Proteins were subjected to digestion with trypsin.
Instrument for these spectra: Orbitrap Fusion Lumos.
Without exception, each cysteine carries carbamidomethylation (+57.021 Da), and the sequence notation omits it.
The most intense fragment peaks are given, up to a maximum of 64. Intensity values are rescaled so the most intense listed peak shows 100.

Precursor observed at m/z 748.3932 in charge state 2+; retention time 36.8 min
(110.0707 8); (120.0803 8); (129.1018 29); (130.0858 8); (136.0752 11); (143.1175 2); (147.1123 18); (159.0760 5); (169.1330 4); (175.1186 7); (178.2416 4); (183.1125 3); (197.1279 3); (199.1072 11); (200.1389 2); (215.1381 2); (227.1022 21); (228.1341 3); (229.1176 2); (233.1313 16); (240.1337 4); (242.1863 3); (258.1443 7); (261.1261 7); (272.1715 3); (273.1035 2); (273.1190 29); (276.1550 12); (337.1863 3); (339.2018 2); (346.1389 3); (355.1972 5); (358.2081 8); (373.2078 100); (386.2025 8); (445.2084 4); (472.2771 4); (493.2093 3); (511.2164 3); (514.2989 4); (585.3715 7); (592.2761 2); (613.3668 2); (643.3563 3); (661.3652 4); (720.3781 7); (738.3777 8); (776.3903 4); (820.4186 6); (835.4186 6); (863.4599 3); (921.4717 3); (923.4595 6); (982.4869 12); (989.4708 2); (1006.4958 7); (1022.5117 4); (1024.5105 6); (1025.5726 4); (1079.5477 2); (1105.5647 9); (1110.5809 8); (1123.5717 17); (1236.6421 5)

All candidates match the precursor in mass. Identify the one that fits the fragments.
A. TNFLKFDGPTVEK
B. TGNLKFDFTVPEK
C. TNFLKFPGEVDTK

TGNLKFDFTVPEK, listed as B. Matched b and y ions per candidate: 3 for A, 16 for B and 1 for C.

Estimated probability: 0.99
Fragment ions: y3 373.2078, b3 273.1190, y1-H2O 129.1018, int. PE 227.1022, y1 147.1123, b10 1123.5717, y8 982.4869, y2 276.1550, int. PE-CO 199.1072, b10-H2O 1105.5647, y1-NH3 130.0858, Imm-F 120.0803, b4 386.2025, a4 358.2081, y9 1110.5809, y2-H2O 258.1443, b9-H2O 1006.4958, b9 1024.5105, b8 923.4595, y7 835.4186, b2 159.0760, y3-H2O 355.1972, int. VP-CO 169.1330, y4 472.2771, b6 661.3652, b7 776.3903, b5 514.2989, int. LK 242.1863, b6-H2O 643.3563, int. VP 197.1279, int. FDFT 511.2164, int. NL 228.1341, int. NL-CO 200.1389
Further peaks fit a co-eluting peptide: M(+15.99)ILTTTPNIEGYK (2+), giving b2 261.1261, y7 820.4186, y8 921.4717, y9 1022.5117, y11 1236.6421